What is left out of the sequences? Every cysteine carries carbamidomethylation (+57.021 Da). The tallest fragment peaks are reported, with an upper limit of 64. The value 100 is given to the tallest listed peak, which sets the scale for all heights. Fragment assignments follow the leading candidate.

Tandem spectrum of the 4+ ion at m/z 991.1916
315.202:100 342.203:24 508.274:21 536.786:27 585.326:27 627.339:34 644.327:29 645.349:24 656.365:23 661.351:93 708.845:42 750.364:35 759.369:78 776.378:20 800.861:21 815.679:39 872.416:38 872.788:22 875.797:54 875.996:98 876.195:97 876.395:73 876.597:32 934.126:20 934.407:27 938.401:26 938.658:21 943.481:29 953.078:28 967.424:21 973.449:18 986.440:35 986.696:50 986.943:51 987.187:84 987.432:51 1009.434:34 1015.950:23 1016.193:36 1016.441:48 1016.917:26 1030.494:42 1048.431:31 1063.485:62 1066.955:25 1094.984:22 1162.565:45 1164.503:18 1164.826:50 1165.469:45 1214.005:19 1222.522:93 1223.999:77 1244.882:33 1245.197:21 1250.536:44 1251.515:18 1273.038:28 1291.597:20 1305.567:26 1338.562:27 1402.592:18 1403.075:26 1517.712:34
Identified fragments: 315.202 [y3-H2O] | 661.351 [y7] | 987.187 [prec-NH3++++ iso1] | 759.369 [b14++] | 1063.485 [y11] | 986.943 [prec-NH3++++] | 987.432 [prec-NH3++++ iso2] | 1164.826 [y34+++] | 986.696 [prec-H2O++++] | 1162.565 [y12] | 1165.469 [y23-H2O++] | 1250.536 [y36+++] | 1030.494 [b10] | 708.845 [b13++] | 815.679 [y24+++] | 750.364 [b14-H2O++] | 1517.712 [b14] | 644.327 [b12++] | 943.481 [b9] | 585.326 [b5] | 342.203 [b3] | 656.365 [b6] | 800.861 [y16++] | 1291.597 [y13] | 776.378 [y8] | 1214.005 [y24-H2O++] | 973.449 [b18++] | 1402.592 [y27++]
Putative peptide: VIEKDASEASKEETPSEN(deam)GMNNGDHEVASEDGPSSVSK [0.40]; else VIEKDASEASKEETPSENGMNN(deam)GDHEVASEDGPSSVSK [0.25]; else VIEKDASEASKEETPSENGMNNGDHEVASEDGPSSVSK selected as M+1 [0.15]
Observed mass: 3960.737 Da

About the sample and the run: The peptides result from digestion with trypsin. Which instrument? Q Exactive.